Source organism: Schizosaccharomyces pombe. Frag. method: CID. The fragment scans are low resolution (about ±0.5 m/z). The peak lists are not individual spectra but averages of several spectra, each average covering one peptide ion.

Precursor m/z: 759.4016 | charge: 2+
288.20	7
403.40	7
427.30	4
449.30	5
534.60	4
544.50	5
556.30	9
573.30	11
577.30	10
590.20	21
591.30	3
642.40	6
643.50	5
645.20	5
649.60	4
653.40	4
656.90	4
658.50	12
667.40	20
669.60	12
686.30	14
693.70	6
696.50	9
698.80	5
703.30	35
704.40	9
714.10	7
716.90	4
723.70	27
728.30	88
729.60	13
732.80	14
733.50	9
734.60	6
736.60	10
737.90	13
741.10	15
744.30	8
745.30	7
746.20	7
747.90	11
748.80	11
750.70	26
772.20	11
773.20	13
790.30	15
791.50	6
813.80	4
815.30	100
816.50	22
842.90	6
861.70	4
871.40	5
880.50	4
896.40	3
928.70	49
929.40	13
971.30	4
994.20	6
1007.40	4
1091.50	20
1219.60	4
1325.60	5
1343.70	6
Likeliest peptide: AINQYLSPLDDIR
Estimated probability: 99%
Modifications: none | Elemental formula: C67H108N18O22 | Calculated monoisotopic mass: 1516.7886 Da | Matched intensity: 45% | From protein: Spindle pole body component alp14 (alp14, O94534) | Protein positions: 480-492 | Organism: Schizosaccharomyces pombe
Ions assigned: 288.20 y2, 728.30 y6, 815.30 y7, 1091.50 y9, 1219.60 y10, 667.40 y11++, 590.20 b5, 703.30 b6, 790.30 b7, 1343.70 b12, 658.50 y11-H2O++, 573.30 b5-NH3, 686.30 b6-NH3, 1325.60 b12-H2O, 591.30 b5 isotope, 704.40 b6 isotope